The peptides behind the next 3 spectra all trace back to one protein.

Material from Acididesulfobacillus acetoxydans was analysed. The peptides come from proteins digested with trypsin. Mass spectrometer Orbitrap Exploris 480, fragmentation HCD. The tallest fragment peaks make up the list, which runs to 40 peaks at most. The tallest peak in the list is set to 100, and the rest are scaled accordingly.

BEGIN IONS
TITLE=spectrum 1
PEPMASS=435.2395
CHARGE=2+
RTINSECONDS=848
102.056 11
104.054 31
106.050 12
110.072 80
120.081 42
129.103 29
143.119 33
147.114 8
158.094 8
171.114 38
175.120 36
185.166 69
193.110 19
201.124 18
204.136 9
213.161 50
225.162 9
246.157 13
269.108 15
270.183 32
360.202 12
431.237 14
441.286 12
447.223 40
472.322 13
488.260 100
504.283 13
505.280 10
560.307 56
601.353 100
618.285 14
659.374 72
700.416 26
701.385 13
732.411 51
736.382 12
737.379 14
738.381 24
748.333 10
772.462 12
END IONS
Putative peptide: HMEIAIR
Certainty: 95%
Ions assigned: immonium H at 110.072, y6+ at 732.411, y1+ at 175.120, immonium M at 104.054, b2+ at 269.108, y4+ at 472.322, immonium E at 102.056, y1-NH3+ at 158.094

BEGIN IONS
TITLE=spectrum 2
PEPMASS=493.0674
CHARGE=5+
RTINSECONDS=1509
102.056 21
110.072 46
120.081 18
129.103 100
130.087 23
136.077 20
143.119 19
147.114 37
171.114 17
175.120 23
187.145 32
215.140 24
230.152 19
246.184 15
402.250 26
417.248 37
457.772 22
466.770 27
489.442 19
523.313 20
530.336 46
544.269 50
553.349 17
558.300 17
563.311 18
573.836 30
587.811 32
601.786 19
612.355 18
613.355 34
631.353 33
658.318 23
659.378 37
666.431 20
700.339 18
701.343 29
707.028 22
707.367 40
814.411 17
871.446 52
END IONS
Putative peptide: ITKGEGKEEDLDTLEHLAHVVK
Certainty: 99%
Ions assigned: y1-H2O+ at 129.103, b10++ at 544.269, immonium H at 110.072, y19+++ 13C at 707.367, y1+ at 147.114, y11++ at 631.353, a2+ at 187.145, y10++ at 573.836, y8++ at 466.770, y7++ at 402.250, b2+ at 215.140, y1-NH3+ at 130.087, b12++ at 658.318, y8-H2O++ at 457.772, y19+++ at 707.028, immonium E at 102.056, y9++ at 523.313, y6+ at 666.431, internal-TK at 230.152, b13-NH3++ at 700.339, y5+ at 553.349, y2+ at 246.184

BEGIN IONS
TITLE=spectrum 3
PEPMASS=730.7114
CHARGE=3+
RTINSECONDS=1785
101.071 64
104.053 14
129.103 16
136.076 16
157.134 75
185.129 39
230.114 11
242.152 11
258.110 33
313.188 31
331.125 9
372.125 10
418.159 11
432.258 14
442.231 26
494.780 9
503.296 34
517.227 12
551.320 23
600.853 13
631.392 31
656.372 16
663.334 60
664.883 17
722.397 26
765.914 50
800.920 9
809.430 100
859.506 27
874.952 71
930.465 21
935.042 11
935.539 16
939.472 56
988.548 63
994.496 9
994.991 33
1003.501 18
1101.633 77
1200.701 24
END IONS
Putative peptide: ALQEMSSDQVIEEVKASGLR
Certainty: 99%
Ions assigned: y15++ at 809.430, y10+ at 1101.633, a2+ at 157.134, y16++ at 874.952, immonium Q at 101.071, y9+ at 988.548, y17++ at 939.472, y14++ at 765.914, b2+ at 185.129, y5+ at 503.296, y18-NH3++ at 994.991, internal-QE at 258.110, b3+ at 313.188, y6+ at 631.392, y8+ at 859.506, b4+ at 442.231, y13++ at 722.397, y11+ at 1200.701, y10++ at 551.320, y17-H2O++ at 930.465, y18++ at 1003.501, y12++ at 664.883, y12-NH3++ at 656.372, immonium M at 104.053, y4+ at 432.258, y11++ at 600.853, internal-SSDQ at 418.159, internal-LQ at 242.152, internal-QE-CO at 230.114, y9++ at 494.780, y18-H2O++ at 994.496, y15-NH3++ at 800.920, internal-SDQ at 331.125

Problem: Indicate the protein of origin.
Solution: NADH:ubiquinone reductase (H+-translocating) (DEACI_0615, A0A8S0WF70).

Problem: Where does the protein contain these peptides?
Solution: ALQEMSSDQVIEEVKASGLR (203-222), HMEIAIR (303-309), ITKGEGKEEDLDTLEHLAHVVK (532-553).

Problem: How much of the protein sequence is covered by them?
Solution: They cover 49 of 654 residues (7%).